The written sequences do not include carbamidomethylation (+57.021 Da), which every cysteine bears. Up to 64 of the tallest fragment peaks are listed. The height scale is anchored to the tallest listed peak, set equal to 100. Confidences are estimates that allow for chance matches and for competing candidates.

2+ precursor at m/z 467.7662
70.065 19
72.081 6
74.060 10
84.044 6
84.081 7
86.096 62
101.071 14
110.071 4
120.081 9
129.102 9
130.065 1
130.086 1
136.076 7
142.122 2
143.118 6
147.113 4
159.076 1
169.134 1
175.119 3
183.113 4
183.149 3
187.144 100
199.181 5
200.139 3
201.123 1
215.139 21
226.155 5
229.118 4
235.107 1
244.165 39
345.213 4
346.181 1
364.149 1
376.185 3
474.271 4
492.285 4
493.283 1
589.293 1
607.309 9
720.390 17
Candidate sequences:
1. TLIDFTPK	0.99
PTMs: none | Formula: C44H71N9O13 | Intensity explained: 83% | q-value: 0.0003 | Observed mass: 933.518 Da
Annotated peaks:
  70.065 immonium P
  74.060 a1
  84.081 immonium K-NH3
  86.096 immonium L/I
  120.081 immonium F
  129.102 y1-H2O
  130.086 y1-NH3
  147.113 y1
  187.144 a2
  201.123 int ID-CO
  215.139 b2
  226.155 y2-H2O
  229.118 int ID
  244.165 y2
  345.213 y3
  364.149 int DFT
  376.185 int IDF
  474.271 y4-H2O
  492.285 y4
  589.293 y5-H2O
  607.309 y5
  720.390 y6

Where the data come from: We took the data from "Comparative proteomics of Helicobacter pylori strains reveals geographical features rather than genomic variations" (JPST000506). Proteins were cut into peptides with trypsin.